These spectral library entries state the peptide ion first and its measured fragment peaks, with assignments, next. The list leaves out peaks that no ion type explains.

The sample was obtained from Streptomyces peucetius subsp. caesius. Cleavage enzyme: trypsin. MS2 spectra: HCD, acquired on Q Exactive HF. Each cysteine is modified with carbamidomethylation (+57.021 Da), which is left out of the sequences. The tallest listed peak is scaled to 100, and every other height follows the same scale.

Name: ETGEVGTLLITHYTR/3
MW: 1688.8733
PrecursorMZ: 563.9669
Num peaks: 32
131.082 9 int TG-CO
136.076 14 Y immonium
141.066 14 int TG-H2O
159.076 25 int TG
175.119 24 y1
187.072 100 int GE
187.145 15 int TL-CO
199.181 15 int LL-CO
203.103 19 a2
213.087 11 b2-H2O
215.140 13 int TL
227.176 13 int LL
240.135 24 int VGT-H2O
254.150 53 int GTL-H2O
258.145 17 int VGT
272.161 25 int GTL
276.169 11 y2
286.140 10 int GEV
288.120 12 b3
288.649 11 y4^2
385.245 17 int GTLL
399.153 21 b4-H2O
439.231 24 y3
452.258 11 y7^2
508.797 12 y8^2
576.287 41 y4
587.832 23 y10^2
677.334 95 y5
790.424 91 y6
903.505 56 y7
1016.593 15 y8
1174.655 12 y10
Assignment confidence: 0.99